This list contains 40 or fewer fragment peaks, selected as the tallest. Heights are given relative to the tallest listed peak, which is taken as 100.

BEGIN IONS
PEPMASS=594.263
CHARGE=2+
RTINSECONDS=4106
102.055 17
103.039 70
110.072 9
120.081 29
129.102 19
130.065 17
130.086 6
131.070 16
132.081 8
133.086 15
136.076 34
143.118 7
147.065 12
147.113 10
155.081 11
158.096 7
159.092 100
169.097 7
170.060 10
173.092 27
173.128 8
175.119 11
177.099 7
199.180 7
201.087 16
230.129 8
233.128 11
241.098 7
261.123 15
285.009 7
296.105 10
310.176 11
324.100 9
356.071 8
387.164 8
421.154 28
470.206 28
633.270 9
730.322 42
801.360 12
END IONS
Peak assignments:
102.06 → Imm-E
129.10 → y1-H2O
130.09 → y1-NH3
136.08 → Imm-Y
147.11 → y1
159.09 → Imm-W
169.10 → int AP
173.09 → a2
201.09 → b2
233.13 → int PY-CO
261.12 → int PY
296.11 → int YC[Carbamidomethyl]-CO
310.18 → y2
324.10 → int YC[Carbamidomethyl]
387.16 → b3
421.15 → int PYC[Carbamidomethyl]
470.21 → y3
633.27 → y4
730.32 → y5
801.36 → y6
Best candidate: AEWAPYC[Carbamidomethyl]YK (near certain)
Modifications: carbamidomethylation on C7 | Formula: C56H74N12O15S | Calculated monoisotopic mass: 1186.5117 Da | Cleavages seen: 7 of 8 | Observed mass: 1186.511 Da | Specificity: one end was not made by the enzyme | Residues whose order the peaks leave open: A1-E2

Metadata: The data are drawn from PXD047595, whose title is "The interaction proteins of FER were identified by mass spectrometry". Sample origin: Arabidopsis thaliana. Sample details: genotype: FER-GFP transgenic; treatment: FER-GFP pull-down. The peptides come from proteins digested with trypsin. Instrument: Q Exactive Plus; fragmentation: HCD.